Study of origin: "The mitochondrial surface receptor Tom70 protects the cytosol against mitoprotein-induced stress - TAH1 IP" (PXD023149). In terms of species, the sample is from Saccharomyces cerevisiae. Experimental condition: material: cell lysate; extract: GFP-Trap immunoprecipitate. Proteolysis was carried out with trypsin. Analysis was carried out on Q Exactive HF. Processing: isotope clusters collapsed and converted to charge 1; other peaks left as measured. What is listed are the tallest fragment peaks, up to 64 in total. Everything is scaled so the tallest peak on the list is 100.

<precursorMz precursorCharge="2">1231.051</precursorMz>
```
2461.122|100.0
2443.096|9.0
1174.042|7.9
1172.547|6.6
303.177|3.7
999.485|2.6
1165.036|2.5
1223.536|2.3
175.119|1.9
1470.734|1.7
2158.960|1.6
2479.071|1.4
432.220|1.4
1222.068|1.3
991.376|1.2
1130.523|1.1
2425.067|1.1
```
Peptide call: DQQSAFYEILNMPNLNEEQR with a sodium ion in place of a proton (+21.982 Da); the site is not settled
Assignment confidence: possible, 40%
Lower-ranked matches: none
Identified fragments: y1 175.119; y2 303.177; y3 432.220; b8 991.376; y8 999.485; y9 1130.523; y19-NH3 2+ 1165.036; y12 1470.734